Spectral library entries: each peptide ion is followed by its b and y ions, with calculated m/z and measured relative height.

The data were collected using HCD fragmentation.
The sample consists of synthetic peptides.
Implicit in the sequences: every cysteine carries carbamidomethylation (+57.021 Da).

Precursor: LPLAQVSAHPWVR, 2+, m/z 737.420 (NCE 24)
175.119 21 y1
211.144 32 b2
274.187 8 y2
324.228 11 b3
395.265 24 b4
460.267 5 y3
523.324 28 b5
540.291 7 y9^2+
557.319 92 y4
575.809 35 y10^2+
600.830 17 b11^2+
622.392 43 b6
632.352 40 y11^2+
680.878 100 y12^2+
694.378 51 y5
709.424 7 b7
765.415 22 y6
780.461 9 b8
852.448 83 y7
917.520 56 b9
951.516 48 y8
1079.574 47 y9
1150.612 32 y10
1263.696 23 y11
1299.721 10 b12

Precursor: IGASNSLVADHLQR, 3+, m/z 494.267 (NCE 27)
171.113 28 b2
175.119 6 y1
242.150 6 b3
277.164 2 y4^2+
303.178 6 y2
329.182 2 b4
370.196 5 y6^2+
416.262 5 y3
419.730 6 y7^2+
476.272 8 y8^2+
519.788 10 y9^2+
530.257 5 b6
553.320 11 y4
576.810 11 y10^2+
620.326 24 y11^2+
643.341 2 b7
655.844 27 y12^2+
668.347 12 y5
684.355 100 y13^2+
739.385 31 y6
838.453 25 y7
951.537 7 y8

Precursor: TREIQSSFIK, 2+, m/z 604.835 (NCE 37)
147.113 78 y1
260.197 30 y2
314.674 12 b5^2+
387.199 4 b3
407.265 4 y3
500.283 13 b4
581.329 3 y5
628.341 16 b5
715.373 14 b6
802.405 65 b7
949.474 100 b8
1062.558 13 b9

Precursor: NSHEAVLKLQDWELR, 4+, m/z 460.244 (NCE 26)
175.119 18 y1
234.596 2 b4^2+
270.114 2 b5^2+
288.203 80 y2
302.166 5 y4^2+
339.141 2 b3
417.246 100 y3
468.184 8 b4
480.251 2 y7^2+
539.221 24 b5
544.298 21 y8^2+
546.298 7 y13^3+
575.309 45 y14^3+
600.840 54 y9^2+
603.325 31 y4
618.323 22 b11^2+
638.289 9 b6
650.375 10 y10^2+
685.893 7 y11^2+
711.362 2 b12^2+
718.352 14 y5
750.414 10 y12^2+
846.410 11 y6
959.495 16 y7

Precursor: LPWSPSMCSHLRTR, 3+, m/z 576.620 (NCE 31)
175.119 4 y1
211.144 10 b2
276.167 1 y2
341.709 1 y5^2+
397.223 3 b3
432.268 1 y3
465.240 1 y7^2+
484.255 3 b4
530.761 2 y8^2+
574.277 4 y9^2+
622.803 71 y10^2+
648.797 1 b11^2+
666.319 100 y11^2+
759.359 87 y12^2+
799.381 2 b7
807.885 21 y13^2+

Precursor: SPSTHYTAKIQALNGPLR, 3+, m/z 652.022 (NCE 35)
175.119 100 y1
185.092 37 b2
272.124 6 b3
288.203 4 y2
337.151 9 b6^2+
373.172 3 b4
385.256 6 y3
442.277 51 y4
487.241 4 b9^2+
510.231 14 b5
543.783 9 b10^2+
555.343 11 y10^2+
556.320 71 y5
590.862 3 y11^2+
607.812 17 b11^2+
641.385 9 y12^2+
669.404 60 y6
673.294 13 b6
722.917 15 y13^2+
740.441 95 y7
774.342 10 b7
791.447 14 y14^2+
841.970 5 y15^2+
845.379 26 b8
868.500 80 y8
885.487 8 y16^2+
973.474 8 b9
981.584 34 y9
1109.679 8 y10
1180.716 6 y11
1214.616 9 b11
1281.764 14 y12

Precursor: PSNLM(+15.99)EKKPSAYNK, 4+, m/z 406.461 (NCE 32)
147.113 50 y1
185.092 31 b2
261.156 57 y2
299.135 78 b3
340.174 52 y6^2+
412.219 65 b4
424.219 44 y3
442.236 14 y11^3+
492.910 11 b13^3+
495.256 38 y4
509.261 12 y13^3+
582.288 40 y5
606.308 32 y10^2+
662.850 21 y11^2+
679.341 100 y6
807.436 19 y7